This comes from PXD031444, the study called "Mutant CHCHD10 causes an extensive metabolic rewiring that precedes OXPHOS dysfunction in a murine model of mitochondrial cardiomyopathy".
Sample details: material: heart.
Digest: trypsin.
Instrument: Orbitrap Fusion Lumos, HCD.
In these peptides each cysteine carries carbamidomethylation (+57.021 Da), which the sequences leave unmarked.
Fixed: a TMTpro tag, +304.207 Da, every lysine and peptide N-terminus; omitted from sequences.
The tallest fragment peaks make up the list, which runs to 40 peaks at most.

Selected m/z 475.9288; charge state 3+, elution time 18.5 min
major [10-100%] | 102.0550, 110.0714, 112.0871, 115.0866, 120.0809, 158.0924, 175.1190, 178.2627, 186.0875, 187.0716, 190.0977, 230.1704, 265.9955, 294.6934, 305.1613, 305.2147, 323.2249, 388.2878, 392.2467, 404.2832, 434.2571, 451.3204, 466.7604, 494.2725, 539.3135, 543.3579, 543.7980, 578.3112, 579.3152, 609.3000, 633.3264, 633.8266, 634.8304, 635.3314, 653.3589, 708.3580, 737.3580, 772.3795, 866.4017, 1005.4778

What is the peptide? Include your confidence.
VREGADATFR
Confidence in the match: 90%

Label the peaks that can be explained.
y_1 = 175.12, y_4 = 494.27, imm. F = 120.08, b_6^2 = 466.76, cleaved tag = 305.21, y_1-NH3 = 158.09, y_7 = 737.36, y_2-NH3 = 305.16, y_8 = 866.40, y_5 = 609.30, b_1 = 404.28, internal EG = 187.07, b_2-NH3 = 543.36, imm. E = 102.06, imm. R-NH3 = 112.09, b_8-H2O^2 = 543.80, y_9-NH3 = 1005.48

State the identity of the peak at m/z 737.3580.
It is y_7 at m/z 737.3580: the last 7 residues (GADATFR), charge 1+.

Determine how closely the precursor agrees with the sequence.
The calculated m/z comes out at 475.9305, for an error of -3.6 ppm.

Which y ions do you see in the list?
y1, y4, y5, y7 and y8.